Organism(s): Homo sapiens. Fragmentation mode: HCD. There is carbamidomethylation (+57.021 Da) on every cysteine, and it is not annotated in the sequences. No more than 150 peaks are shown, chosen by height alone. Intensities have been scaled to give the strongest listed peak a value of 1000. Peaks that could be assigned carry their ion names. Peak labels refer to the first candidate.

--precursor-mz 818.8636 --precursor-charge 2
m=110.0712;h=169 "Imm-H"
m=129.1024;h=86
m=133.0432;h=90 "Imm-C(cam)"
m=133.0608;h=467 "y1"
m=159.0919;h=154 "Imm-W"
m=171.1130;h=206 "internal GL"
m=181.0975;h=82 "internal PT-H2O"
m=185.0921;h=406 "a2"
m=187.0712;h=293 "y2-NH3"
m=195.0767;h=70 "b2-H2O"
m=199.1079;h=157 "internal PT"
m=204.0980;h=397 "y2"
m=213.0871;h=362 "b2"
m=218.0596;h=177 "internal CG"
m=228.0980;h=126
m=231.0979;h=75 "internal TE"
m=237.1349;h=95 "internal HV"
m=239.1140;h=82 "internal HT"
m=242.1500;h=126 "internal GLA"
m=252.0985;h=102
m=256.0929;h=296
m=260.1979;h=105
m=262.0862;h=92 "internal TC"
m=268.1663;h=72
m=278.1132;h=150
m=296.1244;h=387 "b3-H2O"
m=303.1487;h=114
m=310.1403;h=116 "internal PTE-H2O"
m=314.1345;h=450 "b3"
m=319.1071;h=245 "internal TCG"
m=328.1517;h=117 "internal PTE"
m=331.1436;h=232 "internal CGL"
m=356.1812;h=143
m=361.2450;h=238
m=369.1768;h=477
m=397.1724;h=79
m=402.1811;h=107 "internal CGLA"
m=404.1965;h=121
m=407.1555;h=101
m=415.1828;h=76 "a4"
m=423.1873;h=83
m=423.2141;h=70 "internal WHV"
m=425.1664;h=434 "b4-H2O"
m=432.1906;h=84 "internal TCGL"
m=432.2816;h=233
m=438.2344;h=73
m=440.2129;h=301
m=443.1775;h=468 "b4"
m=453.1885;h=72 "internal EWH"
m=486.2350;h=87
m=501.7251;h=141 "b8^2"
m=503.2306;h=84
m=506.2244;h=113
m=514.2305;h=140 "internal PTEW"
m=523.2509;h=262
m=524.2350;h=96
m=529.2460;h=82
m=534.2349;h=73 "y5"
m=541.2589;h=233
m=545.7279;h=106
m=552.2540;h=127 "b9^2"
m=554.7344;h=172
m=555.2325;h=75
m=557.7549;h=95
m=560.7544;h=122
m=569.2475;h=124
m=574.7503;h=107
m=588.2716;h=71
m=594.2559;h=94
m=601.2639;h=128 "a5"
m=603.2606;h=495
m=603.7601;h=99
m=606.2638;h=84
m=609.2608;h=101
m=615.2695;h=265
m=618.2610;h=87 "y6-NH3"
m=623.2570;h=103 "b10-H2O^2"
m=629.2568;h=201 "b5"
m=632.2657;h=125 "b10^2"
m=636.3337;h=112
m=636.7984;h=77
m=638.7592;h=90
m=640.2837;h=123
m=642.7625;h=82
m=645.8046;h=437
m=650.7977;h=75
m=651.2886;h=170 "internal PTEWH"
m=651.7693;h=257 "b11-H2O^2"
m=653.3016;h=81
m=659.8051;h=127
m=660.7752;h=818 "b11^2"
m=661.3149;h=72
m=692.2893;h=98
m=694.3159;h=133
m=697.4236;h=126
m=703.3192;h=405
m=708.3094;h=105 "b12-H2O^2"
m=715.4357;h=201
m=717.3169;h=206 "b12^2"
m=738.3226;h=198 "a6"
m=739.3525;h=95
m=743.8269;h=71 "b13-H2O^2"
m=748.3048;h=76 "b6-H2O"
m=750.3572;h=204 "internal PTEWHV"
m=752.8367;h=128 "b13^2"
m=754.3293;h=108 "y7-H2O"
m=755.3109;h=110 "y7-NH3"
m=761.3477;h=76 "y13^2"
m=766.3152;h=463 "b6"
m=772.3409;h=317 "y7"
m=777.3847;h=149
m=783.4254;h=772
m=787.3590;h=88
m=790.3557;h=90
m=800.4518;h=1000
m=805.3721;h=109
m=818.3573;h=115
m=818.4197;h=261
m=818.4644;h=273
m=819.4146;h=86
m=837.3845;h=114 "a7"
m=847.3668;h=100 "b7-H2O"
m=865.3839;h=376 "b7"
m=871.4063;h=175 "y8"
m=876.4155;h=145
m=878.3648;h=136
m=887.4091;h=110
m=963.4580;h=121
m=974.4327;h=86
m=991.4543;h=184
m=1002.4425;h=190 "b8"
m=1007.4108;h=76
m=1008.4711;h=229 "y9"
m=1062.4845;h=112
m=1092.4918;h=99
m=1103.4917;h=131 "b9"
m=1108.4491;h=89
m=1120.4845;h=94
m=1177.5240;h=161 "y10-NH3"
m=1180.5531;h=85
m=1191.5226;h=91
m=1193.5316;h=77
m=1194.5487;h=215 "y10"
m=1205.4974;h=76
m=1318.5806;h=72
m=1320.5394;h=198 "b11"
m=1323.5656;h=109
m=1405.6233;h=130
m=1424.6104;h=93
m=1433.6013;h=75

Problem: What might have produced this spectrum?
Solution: DPTEWHVHTCGLAN (confidence 0.99)

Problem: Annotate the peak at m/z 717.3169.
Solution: The peak at m/z 717.3169 comes from b12^2, that is, the first 12 residues (DPTEWHVHTCGL), charge 2+.

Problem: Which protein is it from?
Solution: Aryl-hydrocarbon-interacting protein-like 1 (AIPL1, Q9NZN9), residues 112 to 125.

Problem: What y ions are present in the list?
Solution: y1, y2, y5, y7, y8, y9, y10 and y13.